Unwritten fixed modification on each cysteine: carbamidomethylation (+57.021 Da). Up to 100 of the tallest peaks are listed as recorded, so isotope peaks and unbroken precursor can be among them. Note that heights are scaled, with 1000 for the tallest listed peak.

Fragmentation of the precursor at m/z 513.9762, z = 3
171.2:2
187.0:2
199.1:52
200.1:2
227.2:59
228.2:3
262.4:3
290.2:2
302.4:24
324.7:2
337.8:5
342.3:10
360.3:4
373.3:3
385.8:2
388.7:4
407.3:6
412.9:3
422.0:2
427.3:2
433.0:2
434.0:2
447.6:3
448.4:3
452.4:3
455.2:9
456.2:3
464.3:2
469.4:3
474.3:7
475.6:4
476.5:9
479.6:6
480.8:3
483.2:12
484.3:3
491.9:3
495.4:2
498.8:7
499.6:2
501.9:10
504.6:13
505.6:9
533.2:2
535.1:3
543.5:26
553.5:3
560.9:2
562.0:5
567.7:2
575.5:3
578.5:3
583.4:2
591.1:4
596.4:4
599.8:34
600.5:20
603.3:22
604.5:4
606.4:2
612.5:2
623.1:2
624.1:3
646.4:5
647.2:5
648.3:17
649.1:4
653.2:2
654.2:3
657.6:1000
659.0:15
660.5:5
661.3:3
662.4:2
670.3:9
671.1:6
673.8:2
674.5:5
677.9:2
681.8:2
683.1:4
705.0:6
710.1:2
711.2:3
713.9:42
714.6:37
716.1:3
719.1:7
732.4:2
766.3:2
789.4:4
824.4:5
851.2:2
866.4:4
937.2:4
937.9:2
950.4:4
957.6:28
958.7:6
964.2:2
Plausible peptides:
* LLDIKPADAPVIFK (prob. 90%)
Modifications: none
Elemental formula: C74H122N16O19
Theoretical neutral mass: 1538.9072 Da
Matched intensity: 76%
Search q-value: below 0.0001
Ion assignments: y12 2+ (657.6) | b2 (227.2) | a2 (199.1) | y13 2+ (713.9) | y11 2+ (599.8) | y9 (957.6) | y10 2+ (543.5) | y5 2+ (302.4) | y5 (603.3) | y9 isotope (958.7) | y5 isotope (604.5)

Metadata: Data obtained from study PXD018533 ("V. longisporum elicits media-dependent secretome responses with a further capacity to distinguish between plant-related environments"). Sample: Verticillium longisporum. Recorded for this sample: strain: Vl43; material: culture supernatant (exoproteome); medium: simulated xylem medium; time: 4 days in test medium after 4 days pre-culture. For digestion, trypsin was used. MS instrument: LTQ Orbitrap Velos | fragmentation: CID. Fragments were measured at unit resolution, so match them within 0.5 m/z.